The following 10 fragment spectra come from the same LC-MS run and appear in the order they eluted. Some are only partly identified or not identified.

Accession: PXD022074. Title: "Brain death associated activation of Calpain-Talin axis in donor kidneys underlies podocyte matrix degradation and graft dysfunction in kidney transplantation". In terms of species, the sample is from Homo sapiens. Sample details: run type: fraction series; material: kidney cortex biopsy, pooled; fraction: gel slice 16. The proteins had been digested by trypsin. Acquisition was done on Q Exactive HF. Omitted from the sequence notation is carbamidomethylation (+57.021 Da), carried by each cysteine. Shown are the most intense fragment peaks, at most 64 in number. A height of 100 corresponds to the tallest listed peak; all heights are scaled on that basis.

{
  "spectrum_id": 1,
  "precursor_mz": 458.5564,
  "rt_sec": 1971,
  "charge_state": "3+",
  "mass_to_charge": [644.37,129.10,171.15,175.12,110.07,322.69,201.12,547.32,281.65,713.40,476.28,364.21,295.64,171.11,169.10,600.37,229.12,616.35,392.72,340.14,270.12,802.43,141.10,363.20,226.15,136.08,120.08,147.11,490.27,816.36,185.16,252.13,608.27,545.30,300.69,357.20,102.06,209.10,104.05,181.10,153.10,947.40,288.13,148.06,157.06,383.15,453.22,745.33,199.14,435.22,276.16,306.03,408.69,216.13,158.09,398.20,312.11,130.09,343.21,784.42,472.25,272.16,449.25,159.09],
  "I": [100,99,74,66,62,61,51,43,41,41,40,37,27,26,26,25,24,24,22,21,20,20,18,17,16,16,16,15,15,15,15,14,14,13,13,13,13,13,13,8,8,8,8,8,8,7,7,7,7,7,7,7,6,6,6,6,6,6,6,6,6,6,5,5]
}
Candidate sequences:
  VVDLMAHMASK(carb)E (tentative, 45%)
Interpreted peaks: 171.15 [a(2)] | 110.07 [imm(H)] | 816.36 [y(7)] | 608.27 [y(5)] | 102.06 [imm(E)] | 104.05 [imm(M)] | 947.40 [y(8)] | 148.06 [y(1)] | 745.33 [y(6)] | 199.14 [b(2)] | 408.69 [y(7)^2+]

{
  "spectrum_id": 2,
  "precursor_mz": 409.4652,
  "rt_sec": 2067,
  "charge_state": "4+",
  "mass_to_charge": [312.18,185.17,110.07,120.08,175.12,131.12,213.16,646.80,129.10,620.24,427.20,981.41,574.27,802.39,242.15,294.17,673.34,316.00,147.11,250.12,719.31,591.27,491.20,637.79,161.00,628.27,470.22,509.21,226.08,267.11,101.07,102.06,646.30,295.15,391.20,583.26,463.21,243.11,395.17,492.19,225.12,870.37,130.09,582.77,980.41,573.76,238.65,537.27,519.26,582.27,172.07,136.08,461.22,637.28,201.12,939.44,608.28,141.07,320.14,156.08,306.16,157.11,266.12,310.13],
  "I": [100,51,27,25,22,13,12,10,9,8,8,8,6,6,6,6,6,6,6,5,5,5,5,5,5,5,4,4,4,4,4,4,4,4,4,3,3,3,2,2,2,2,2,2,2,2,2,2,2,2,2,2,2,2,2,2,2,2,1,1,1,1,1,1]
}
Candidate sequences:
  IVLQNGAHEVFN(deam)HR (confident, 99%)
Interpreted peaks: 312.18 [y(2)] | 185.17 [a(2)] | 110.07 [imm(H)] | 120.08 [imm(F)] | 175.12 [y(1)] | 213.16 [b(2)] | 646.80 [y(11)-NH3^2+] | 427.20 [y(3)] | 574.27 [y(4)] | 802.39 [y(6)] | 242.15 [int LQ] | 294.17 [y(2)-H2O] | 673.34 [y(5)] | 470.22 [y(7)^2+] | 267.11 [int HE] | 101.07 [imm(Q)] | 102.06 [imm(E)] | 646.30 [y(11)-H2O^2+] | 295.15 [y(2)-NH3] | 395.17 [int GAHE] | 582.77 [y(10)-NH3^2+] | 582.27 [y(10)-H2O^2+] | 172.07 [int NG] | 461.22 [y(7)-H2O^2+] | 939.44 [y(7)] | 157.11 [y(1)-H2O] | 266.12 [int GAH]

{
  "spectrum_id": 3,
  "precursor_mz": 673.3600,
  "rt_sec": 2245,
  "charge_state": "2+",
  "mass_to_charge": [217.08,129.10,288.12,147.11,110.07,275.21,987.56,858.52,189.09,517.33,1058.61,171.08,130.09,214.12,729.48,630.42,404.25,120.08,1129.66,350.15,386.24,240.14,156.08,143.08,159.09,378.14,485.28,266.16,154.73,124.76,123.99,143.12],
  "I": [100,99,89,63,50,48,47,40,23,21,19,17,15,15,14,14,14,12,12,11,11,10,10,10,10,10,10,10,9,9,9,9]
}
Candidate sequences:
  TDAAEEVLLEKK (confident, 99%)
Interpreted peaks: 217.08 [b(2)] | 129.10 [y(1)-H2O] | 288.12 [b(3)] | 147.11 [y(1)] | 275.21 [y(2)] | 987.56 [y(8)] | 858.52 [y(7)] | 189.09 [a(2)] | 517.33 [y(4)] | 1058.61 [y(9)] | 130.09 [y(1)-NH3] | 729.48 [y(6)] | 630.42 [y(5)] | 404.25 [y(3)] | 1129.66 [y(10)] | 386.24 [y(3)-H2O] | 143.08 [int AA] | 485.28 [y(8)-H2O^2+]

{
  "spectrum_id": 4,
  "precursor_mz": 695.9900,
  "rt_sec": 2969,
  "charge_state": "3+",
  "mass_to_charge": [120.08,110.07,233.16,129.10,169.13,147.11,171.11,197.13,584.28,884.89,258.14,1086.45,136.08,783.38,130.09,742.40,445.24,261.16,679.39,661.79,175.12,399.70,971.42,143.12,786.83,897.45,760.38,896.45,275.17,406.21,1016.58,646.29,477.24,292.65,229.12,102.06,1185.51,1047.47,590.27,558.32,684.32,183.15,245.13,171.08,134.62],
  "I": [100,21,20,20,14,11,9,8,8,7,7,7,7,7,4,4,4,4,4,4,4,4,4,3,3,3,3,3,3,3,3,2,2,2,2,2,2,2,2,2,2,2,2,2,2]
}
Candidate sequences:
  LGFPVYSHVDYSN(deam)EAMQK (fairly confident, 90%)
Interpreted peaks: 120.08 [imm(F)] | 110.07 [imm(H)] | 129.10 [y(1)-H2O] | 169.13 [int PV-CO] | 147.11 [y(1)] | 171.11 [b(2)] | 197.13 [int PV] | 584.28 [int PVYSH] | 884.89 [y(15)^2+] | 258.14 [y(2)-NH3] | 1086.45 [y(9)] | 136.08 [imm(Y)] | 130.09 [y(1)-NH3] | 661.79 [y(11)^2+] | 971.42 [y(8)] | 143.12 [a(2)] | 786.83 [y(13)^2+] | 275.17 [y(2)] | 406.21 [y(3)] | 477.24 [y(4)] | 102.06 [imm(E)] | 1185.51 [y(10)] | 590.27 [y(15)^3+]

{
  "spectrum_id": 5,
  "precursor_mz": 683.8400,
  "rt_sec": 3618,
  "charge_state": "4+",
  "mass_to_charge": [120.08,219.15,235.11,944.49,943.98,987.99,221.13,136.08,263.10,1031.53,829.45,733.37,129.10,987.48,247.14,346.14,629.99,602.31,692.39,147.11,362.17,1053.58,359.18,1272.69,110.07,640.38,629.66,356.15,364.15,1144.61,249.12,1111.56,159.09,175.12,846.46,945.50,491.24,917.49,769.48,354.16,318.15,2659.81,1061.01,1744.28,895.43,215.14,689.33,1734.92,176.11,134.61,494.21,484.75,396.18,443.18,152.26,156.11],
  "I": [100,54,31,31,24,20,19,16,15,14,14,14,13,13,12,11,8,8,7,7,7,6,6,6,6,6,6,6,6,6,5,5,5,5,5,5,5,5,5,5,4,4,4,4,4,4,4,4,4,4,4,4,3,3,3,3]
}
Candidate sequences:
  VFDFTFSPEEMKQLNALNKNW(ox)R selected as M+2 (fairly confident, 95%)
Interpreted peaks: 120.08 [imm(F)] | 219.15 [a(2)] | 235.11 [int FS] | 944.49 [y(15)^2+ M+1] | 943.98 [y(15)^2+] | 987.99 [y(16)^2+ M+1] | 221.13 [int FT-CO] | 263.10 [int FD] | 1031.53 [y(8)] | 733.37 [y(5)] | 987.48 [y(16)^2+] | 247.14 [b(2)] | 346.14 [int DFT-H2O] | 629.99 [y(15)^3+ M+1] | 602.31 [y(4)-NH3] | 362.17 [b(3)] | 359.18 [y(2)-H2O] | 1272.69 [y(10)] | 629.66 [y(15)^3+] | 364.15 [int DFT] | 1144.61 [y(9)] | 249.12 [int FT] | 1111.56 [y(18)^2+] | 159.09 [imm(W)] | 175.12 [y(1)] | 846.46 [y(6)] | 491.24 [y(3)] | 917.49 [y(7)] | 1061.01 [y(17)^2+] | 443.18 [int SPEE]

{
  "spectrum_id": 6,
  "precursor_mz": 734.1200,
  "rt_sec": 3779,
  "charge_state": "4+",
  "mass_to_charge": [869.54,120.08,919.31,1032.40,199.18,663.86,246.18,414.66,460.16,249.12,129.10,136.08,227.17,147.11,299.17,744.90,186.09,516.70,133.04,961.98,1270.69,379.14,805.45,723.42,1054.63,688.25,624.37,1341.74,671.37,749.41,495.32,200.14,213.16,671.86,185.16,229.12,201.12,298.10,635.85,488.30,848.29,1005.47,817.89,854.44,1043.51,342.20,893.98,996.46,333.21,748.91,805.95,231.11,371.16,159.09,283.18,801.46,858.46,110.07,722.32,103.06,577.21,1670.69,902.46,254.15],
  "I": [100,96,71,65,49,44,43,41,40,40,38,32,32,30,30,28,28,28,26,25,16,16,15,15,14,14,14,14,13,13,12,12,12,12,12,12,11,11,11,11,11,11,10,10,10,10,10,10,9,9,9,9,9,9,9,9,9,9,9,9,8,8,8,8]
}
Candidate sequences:
  CHDFQCALLANLFASEGQPGKVIEVK selected as M+2 (confident, 98%)
Interpreted peaks: 869.54 [y(8)] | 120.08 [imm(F)] | 919.31 [b(7)] | 1032.40 [b(8)] | 199.18 [int LL-CO] | 246.18 [y(2)] | 460.16 [b(7)^2+] | 129.10 [y(1)-H2O] | 227.17 [int LL] | 147.11 [y(1)] | 299.17 [int LAN] | 744.90 [y(14)^2+] | 186.09 [int AN] | 516.70 [b(8)^2+] | 133.04 [a(1)] | 1270.69 [y(12)] | 1054.63 [y(10)] | 688.25 [b(5)] | 624.37 [int PGKVIE] | 1341.74 [y(13)] | 671.37 [y(13)^2+] | 495.32 [int PGKVI] | 213.16 [int VI] | 185.16 [int VI-CO] | 229.12 [int EV] | 201.12 [int EV-CO] | 298.10 [b(2)] | 635.85 [y(12)^2+] | 488.30 [y(4)] | 848.29 [b(6)] | 342.20 [int VIE] | 893.98 [y(17)^2+] | 333.21 [y(9)^3+] | 283.18 [int PGK] | 801.46 [y(15)^2+] | 858.46 [y(16)^2+] | 110.07 [imm(H)] | 722.32 [b(12)^2+]

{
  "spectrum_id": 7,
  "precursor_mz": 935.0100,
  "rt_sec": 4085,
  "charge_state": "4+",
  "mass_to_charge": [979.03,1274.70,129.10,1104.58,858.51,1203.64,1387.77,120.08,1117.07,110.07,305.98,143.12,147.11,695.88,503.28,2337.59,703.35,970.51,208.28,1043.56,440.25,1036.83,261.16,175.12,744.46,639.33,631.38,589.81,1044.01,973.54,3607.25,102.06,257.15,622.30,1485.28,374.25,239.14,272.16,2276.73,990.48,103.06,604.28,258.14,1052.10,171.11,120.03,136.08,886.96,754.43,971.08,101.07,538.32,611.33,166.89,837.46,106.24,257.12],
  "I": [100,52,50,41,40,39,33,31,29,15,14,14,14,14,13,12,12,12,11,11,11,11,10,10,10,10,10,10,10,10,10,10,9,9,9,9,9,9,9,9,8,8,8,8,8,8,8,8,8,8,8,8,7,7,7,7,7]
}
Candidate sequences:
  GITSVVPSHQATVLLFEPSNGTLLAVMDGNVITAKR selected as M+1 (fairly confident, 90%)
Interpreted peaks: 979.03 [y(19)^2+] | 1274.70 [y(12)] | 1104.58 [y(10)] | 858.51 [y(8)] | 1203.64 [y(11)] | 1387.77 [y(13)] | 120.08 [imm(F)] | 1117.07 [y(21)^2+] | 110.07 [imm(H)] | 143.12 [a(2)] | 695.88 [b(14)^2+] | 503.28 [int LLFE] | 970.51 [y(19)-NH3^2+] | 1043.56 [y(20)^2+] | 440.25 [b(5)-H2O] | 261.16 [int LF] | 175.12 [y(1)] | 639.33 [b(13)^2+] | 589.81 [b(12)^2+] | 973.54 [y(9)] | 102.06 [imm(E)] | 374.25 [y(3)] | 272.16 [b(3)] | 171.11 [b(2)] | 101.07 [imm(Q)]

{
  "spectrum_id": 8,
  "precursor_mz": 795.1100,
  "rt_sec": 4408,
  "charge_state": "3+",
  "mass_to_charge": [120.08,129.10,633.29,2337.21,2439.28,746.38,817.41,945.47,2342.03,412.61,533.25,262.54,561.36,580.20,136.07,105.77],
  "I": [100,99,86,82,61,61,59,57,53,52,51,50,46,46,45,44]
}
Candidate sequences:
  SSPVEALKGLVDKLQALTGNEGR selected as M+1 (tentative, 60%)
Interpreted peaks: 633.29 [y(6)] | 746.38 [y(7)] | 817.41 [y(8)] | 945.47 [y(9)]

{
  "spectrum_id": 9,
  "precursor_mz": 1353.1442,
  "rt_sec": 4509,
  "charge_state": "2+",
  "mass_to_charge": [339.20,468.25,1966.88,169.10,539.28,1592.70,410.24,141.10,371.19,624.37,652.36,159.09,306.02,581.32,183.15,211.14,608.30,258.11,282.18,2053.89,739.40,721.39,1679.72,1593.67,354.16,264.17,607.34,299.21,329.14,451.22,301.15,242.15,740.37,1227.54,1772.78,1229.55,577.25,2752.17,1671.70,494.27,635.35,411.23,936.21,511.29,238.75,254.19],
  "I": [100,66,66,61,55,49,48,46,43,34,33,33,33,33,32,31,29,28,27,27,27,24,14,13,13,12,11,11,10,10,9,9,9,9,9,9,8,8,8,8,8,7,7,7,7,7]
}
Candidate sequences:
  APLQELSPAEEEALRMDFTSN(deam)GWL (leaning, 80%)
Interpreted peaks: 339.20 [int PLQ] | 468.25 [int PLQE] | 1966.88 [y(17)] | 169.10 [b(2)] | 539.28 [b(5)] | 410.24 [b(4)] | 141.10 [a(2)] | 371.19 [int LQE] | 624.37 [a(6)] | 652.36 [b(6)] | 159.09 [imm(W)] | 183.15 [int PL-CO] | 211.14 [int PL] | 258.11 [int QE] | 282.18 [b(3)] | 2053.89 [y(18)] | 739.40 [b(7)] | 721.39 [b(7)-H2O] | 264.17 [b(3)-H2O] | 242.15 [int LQ] | 1227.54 [y(10)] | 577.25 [y(5)] | 635.35 [b(6)-NH3] | 254.19 [a(3)]

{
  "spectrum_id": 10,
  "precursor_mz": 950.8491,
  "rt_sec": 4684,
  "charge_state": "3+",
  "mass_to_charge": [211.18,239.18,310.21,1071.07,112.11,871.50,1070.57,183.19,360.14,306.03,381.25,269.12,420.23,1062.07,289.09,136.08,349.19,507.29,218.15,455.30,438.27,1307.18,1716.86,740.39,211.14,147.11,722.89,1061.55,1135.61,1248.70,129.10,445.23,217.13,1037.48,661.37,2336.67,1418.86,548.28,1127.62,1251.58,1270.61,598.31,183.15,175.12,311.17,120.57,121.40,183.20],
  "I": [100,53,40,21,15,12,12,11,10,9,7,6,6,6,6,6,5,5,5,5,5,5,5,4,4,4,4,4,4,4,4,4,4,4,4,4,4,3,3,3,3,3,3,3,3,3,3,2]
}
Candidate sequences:
  (+26)-IVAAGCIPLTLGGDHTITYPILQAMAK (fairly confident, 90%)
Interpreted peaks: 211.18 [a(2)] | 239.18 [b(2)] | 310.21 [b(3)] | 1071.07 [y(20)^2+ M+1] | 112.11 [a(1)] | 871.50 [y(8)] | 1070.57 [y(20)^2+] | 360.14 [int AAGC] | 381.25 [b(4)] | 420.23 [y(4)] | 1062.07 [y(20)-NH3^2+] | 289.09 [int AGC] | 136.08 [imm(Y)] | 349.19 [y(3)] | 218.15 [y(2)] | 438.27 [b(5)] | 211.14 [int IP] | 147.11 [y(1)] | 1135.61 [y(10)] | 1248.70 [y(11)] | 129.10 [y(1)-H2O] | 661.37 [y(6)] | 548.28 [y(5)] | 598.31 [b(6)] | 183.15 [int IP-CO]